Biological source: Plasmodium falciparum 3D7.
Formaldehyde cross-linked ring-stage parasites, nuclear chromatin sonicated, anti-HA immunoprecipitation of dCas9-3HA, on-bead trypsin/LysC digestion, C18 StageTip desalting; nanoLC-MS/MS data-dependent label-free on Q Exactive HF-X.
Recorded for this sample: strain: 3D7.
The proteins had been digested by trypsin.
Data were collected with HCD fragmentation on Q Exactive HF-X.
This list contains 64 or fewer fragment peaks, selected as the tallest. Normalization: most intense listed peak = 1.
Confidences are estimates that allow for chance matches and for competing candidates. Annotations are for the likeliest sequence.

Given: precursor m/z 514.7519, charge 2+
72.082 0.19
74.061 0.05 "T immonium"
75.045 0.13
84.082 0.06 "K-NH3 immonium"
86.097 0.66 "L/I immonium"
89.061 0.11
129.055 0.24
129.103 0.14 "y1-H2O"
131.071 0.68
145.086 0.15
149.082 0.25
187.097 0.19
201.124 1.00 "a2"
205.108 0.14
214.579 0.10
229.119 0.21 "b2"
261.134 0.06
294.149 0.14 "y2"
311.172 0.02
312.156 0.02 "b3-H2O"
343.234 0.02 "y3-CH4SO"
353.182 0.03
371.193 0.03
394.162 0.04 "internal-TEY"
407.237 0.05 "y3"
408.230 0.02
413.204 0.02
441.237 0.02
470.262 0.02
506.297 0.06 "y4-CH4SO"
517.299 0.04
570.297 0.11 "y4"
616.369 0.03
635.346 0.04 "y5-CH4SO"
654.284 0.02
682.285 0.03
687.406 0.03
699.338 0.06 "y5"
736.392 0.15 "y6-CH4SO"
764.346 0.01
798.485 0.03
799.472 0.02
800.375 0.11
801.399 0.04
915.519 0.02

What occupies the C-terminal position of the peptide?
Lysine (K)

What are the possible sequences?
  DLTEYLM[+15.9949]K	99%

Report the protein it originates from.
Actin-1 (ACT1, Q8I4X0), residues 185 to 192.

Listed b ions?
b2.

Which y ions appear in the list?
y2, y3, y4 and y5.